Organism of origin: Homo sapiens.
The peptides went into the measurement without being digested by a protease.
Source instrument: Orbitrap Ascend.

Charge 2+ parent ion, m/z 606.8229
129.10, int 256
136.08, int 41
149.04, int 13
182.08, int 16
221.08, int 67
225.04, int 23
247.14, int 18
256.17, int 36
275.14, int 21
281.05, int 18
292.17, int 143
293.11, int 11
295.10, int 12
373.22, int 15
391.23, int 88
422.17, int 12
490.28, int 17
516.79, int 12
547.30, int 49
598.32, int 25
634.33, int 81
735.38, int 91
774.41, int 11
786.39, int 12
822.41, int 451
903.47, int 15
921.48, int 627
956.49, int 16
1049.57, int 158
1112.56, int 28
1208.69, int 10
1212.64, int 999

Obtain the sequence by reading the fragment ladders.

The precursor has m/z 606.8229 and charge 2+, which gives a neutral mass of 1211.631 Da.

The y series is read from the C-terminus and starts from water plus a proton (19.018):
y 490.28: +471.26 = a gap, left open
y 547.30: +57.02 = G
y 634.33: +87.03 = S
y 735.38: +101.05 = T
y 822.41: +87.03 = S
y 921.48: +99.07 = V
y 1049.57: +128.09 = K
From the end of the y ladder to the whole peptide (MH+): 163.07 = Y

b series from the N-terminal end, starting value H+ (1.007):
b2 292.17: +291.16 = a gap (could be K + Y, in either order)
b3 391.23: +99.06 = V

These steps get as far as YKVSTSG[gap 471.26], leaving the gaps open.

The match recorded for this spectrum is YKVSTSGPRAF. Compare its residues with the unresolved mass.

PRAF accounts for the 471.26 gap (calc. 471.259).
Whole peptide: calculated 1211.630 Da, measured 1211.631.

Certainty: very strong
Peaks accounted for: 1212.64 -> prec; 921.48 -> y9; 822.41 -> y8; 1049.57 -> y10; 292.17 -> b2; 735.38 -> y7; 391.23 -> b3; 634.33 -> y6; 547.30 -> y5; 136.08 -> immonium Y; 275.14 -> b2-NH3; 490.28 -> y4; 903.47 -> y9-H2O; 373.22 -> b3-H2O